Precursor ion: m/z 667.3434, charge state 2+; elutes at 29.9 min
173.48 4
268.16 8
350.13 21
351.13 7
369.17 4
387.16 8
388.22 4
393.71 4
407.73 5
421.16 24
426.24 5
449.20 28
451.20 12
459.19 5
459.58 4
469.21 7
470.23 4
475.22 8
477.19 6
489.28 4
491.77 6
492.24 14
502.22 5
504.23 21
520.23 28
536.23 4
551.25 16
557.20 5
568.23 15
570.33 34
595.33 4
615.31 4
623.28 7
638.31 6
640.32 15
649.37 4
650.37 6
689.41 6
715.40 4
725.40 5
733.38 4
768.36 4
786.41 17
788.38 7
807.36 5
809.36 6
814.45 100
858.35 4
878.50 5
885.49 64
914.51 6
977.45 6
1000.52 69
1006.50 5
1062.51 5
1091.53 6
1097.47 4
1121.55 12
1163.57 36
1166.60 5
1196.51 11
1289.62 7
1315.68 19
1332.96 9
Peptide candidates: {"AVYDAFPPGLQR": 0.90}
Modifications: none
Elemental formula: C62H92N16O17
Calculated mass: 1332.6826 Da
Intensity explained: 51%
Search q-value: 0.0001
Protein match: Hsp90 chaperone protein kinase-targeting subunit (PDIGIT_LOCUS14216, A0A9W4XRK5)
Location: 428-439
Organism: Periconia digitata
Identified fragments: {"y5+": 570.33, "y7+ +FP": 814.45, "y7++": 407.73, "y8+ +A": 885.49, "y9+ +D": 1000.52, "y10+ +Y": 1163.57, "b4+": 449.20, "b5+ +A": 520.23, "y9-NH3++": 492.24, "b5-H2O+": 502.22, "int. YDA": 350.13}

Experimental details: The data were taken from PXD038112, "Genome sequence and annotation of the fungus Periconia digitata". The sample comes from Periconia digitata. The sample: strain: Y3 (CNCM I-4278); material: mycelium. Proteins were cut into peptides with trypsin. The mass spectrometer used for acquisition was timsTOF Pro.